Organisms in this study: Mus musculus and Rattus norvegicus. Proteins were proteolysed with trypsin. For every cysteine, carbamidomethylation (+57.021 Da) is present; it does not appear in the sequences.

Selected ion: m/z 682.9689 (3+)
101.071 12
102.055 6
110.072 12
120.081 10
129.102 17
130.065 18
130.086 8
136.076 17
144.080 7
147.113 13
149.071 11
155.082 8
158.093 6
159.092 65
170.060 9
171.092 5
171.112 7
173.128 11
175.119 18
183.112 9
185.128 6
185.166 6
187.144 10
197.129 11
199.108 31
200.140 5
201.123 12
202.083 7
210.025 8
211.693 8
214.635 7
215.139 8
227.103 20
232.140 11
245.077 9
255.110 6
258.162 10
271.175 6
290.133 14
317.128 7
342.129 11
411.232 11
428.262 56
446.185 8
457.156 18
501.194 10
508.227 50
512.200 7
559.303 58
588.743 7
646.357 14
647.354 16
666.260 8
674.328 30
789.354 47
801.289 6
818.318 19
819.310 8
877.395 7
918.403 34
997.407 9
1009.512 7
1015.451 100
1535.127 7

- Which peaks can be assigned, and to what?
  175.119: y_1 +R
232.140: y_2 +G
428.262: y_4 +PV
214.635: y_4++
559.303: y_5 +M
674.328: y_6 +D
789.354: y_7 +D
918.403: y_8 +E
1015.451: y_9 +P
508.227: y_9++
446.185: b_3 +WMQ
818.318: b_7
158.093: y_1-NH3
411.232: y_4-NH3
801.289: b_7-NH3
290.133: a_2
171.112: int TP-CO
187.144: int LT-CO
197.129: int PV
199.108: int TP
215.139: int LT
227.103: int PE
245.077: int ED
317.128: int MQG
342.129: int PED
457.156: int PEDD
101.071: immonium Q
102.055: immonium E
159.092: immonium W

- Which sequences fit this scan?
  #1 WMQGAEDLTPEDDMPVGR (confidence 99%)

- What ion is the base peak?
  Ion: y_9. m/z: 1015.451. Corresponds to the last 9 residues (PEDDMPVGR), charge 1+.

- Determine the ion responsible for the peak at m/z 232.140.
  That peak, m/z 232.140, is y_2: the last 2 residues (GR), charge 1+.

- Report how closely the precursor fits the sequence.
  Calculated m/z: 682.9680; error: +1.3 ppm.

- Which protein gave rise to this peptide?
  Receptor-type tyrosine-protein phosphatase S (Ptprs, B0V2N1, Mus musculus), residues 265 to 282; the same sequence is also encoded elsewhere (other genes: 4).